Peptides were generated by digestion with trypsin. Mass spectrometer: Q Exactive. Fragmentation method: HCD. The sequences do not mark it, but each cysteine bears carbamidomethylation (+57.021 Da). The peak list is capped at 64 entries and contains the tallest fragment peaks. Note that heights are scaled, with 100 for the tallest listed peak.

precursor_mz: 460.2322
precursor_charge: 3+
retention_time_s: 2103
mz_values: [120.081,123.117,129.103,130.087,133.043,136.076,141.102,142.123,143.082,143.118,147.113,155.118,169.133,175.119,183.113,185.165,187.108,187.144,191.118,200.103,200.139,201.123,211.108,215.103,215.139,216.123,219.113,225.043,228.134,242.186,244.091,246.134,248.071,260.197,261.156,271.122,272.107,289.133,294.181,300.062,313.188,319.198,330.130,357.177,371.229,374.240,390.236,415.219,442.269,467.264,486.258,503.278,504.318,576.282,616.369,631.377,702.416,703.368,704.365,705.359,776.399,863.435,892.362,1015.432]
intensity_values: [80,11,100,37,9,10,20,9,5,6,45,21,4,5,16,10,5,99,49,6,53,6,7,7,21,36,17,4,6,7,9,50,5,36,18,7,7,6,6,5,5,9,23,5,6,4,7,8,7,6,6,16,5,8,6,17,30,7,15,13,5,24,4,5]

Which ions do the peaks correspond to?
147.113 (y1 +K), 260.197 (y2 +L), 503.278 (y4 +NE), 616.369 (y5 +L), 776.399 (y6 +C), 863.435 (y7 +S), 576.282 (y9 2+ +CK), 228.134 (b2 +NI), 129.103 (y1-H2O), 130.087 (y1-NH3), 242.186 (y2-H2O), 371.229 (y3-H2O), 486.258 (y4-NH3), 211.108 (b2-NH3), 200.139 (a2), 357.177 (internal LNE), 133.043 (Imm-C(cam))

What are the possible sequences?
NICKSCLNELK
Confidence in the match: secure